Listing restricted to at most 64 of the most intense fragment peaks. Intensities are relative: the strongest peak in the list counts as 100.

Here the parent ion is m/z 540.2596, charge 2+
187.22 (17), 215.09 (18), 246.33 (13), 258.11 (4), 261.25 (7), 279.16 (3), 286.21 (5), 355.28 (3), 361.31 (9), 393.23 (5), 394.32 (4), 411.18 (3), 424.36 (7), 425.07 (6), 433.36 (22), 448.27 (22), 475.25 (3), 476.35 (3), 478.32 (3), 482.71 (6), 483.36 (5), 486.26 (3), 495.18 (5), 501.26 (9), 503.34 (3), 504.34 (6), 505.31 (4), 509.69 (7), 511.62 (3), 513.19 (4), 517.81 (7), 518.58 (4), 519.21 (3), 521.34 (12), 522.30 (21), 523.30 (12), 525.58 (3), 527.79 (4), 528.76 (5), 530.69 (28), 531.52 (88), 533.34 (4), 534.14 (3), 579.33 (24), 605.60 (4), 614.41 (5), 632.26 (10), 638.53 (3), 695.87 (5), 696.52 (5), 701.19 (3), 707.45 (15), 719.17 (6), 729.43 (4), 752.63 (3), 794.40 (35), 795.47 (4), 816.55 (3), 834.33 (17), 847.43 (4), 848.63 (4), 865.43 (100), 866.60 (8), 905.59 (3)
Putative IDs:
  TLASQMSDAR: 0.99
Calculated monoisotopic mass: 1078.5077 Da
Bonds covered: 8 of 9
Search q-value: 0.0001
Neutral mass: 1078.505 Da
Explained peaks: 187.22 (a2); 215.09 (b2); 246.33 (y2); 286.21 (b3); 355.28 (b4-H2O); 361.31 (y3); 433.36 (y8++); 448.27 (y4); 483.36 (b5-H2O); 501.26 (b5); 531.52 (prec-H2O++); 579.33 (y5); 614.41 (b6-H2O); 632.26 (b6); 707.45 (y6); 794.40 (y7); 795.47 (y7 iso1); 816.55 (b8-H2O); 834.33 (b8); 847.43 (y8-H2O); 865.43 (y8); 866.60 (y8 iso1); 905.59 (b9)

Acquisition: Species in the dataset: Bathymodiolus thermophilus and Bathymodiolus azoricus. Sample conditions: material: gill tissue. The sample was digested using trypsin. Fragment tolerance: 0.5 m/z.